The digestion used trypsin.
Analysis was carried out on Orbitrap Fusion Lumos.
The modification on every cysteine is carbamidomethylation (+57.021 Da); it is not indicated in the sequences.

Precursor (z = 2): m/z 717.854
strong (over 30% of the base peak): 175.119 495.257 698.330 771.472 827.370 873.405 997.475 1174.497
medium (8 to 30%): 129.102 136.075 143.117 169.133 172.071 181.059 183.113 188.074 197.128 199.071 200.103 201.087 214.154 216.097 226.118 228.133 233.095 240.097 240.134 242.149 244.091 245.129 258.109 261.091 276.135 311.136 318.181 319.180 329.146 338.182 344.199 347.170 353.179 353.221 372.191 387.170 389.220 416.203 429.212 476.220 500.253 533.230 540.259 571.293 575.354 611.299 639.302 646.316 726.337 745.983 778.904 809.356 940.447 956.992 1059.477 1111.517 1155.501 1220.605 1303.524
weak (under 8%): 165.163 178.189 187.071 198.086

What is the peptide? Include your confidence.
[Gln->pyro-Glu]-QVINGIESCLYR
ID confidence: 0.99

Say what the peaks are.
175.119 is y1, 338.182 is y2, 611.299 is y4, 698.330 is y5, 827.370 is y6, 940.447 is y7, 997.475 is y8, 1111.517 is y9, 495.257 is b5, 809.356 is y6-H2O, 183.113 is a2, 136.075 is imm Y

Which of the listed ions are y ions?
y1, y2, y4, y5, y6, y7, y8 and y9.

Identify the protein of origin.
Endonuclease domain-containing 1 protein (ENDOD1, O94919), residues 367 to 378.

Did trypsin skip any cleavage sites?
No missed cleavages.